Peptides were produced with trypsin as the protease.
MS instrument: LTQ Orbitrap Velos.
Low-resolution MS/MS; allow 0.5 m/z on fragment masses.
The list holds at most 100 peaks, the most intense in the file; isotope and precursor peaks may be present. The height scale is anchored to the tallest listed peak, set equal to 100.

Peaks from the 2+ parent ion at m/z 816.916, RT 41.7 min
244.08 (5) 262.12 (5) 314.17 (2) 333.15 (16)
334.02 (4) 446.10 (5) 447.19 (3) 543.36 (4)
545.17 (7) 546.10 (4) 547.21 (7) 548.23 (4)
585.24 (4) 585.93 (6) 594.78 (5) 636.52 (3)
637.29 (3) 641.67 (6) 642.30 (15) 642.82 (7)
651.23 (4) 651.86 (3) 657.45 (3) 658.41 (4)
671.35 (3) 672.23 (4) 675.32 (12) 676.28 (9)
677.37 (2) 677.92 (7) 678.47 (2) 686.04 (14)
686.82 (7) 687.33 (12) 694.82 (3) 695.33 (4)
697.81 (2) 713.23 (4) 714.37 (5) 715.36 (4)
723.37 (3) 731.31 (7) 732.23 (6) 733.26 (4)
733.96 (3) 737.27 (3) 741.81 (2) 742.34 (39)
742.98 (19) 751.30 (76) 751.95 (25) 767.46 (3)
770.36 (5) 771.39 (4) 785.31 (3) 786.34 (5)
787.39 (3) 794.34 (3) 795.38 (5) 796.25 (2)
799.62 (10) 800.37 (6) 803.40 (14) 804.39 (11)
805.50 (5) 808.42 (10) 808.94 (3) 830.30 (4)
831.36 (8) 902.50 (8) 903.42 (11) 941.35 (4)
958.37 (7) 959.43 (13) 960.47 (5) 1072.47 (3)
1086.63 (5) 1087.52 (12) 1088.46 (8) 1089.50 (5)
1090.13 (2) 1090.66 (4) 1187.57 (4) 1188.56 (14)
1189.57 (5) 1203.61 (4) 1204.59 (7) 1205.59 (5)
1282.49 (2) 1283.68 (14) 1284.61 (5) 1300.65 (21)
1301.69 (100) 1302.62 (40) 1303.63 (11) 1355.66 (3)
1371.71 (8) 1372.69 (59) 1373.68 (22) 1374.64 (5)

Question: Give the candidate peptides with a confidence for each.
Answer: TSIQDWVQKTIAEN, probability 0.99

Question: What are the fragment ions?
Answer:
| m/z | ion |
|---|---|
| 244.08 | y2-18 |
| 262.12 | y2 |
| 333.15 | y3 |
| 446.10 | y4 |
| 545.17 | b5 |
| 547.21 | y5 |
| 675.32 | y6 |
| 713.23 | b6-18 |
| 714.37 | b6-17 |
| 731.31 | b6 |
| 751.30 | b13^2 |
| 785.31 | y7-18 |
| 786.34 | y7-17 |
| 787.39 | y7-17 isotope |
| 803.40 | y7 |
| 830.30 | b7 |
| 902.50 | y8 |
| 941.35 | b8-17 |
| 958.37 | b8 |
| 1086.63 | b9 |
| 1187.57 | b10 |
| 1203.61 | y10 |
| 1283.68 | b11-17 |
| 1284.61 | b11-17 isotope |
| 1300.65 | b11 |
| 1371.71 | b12 |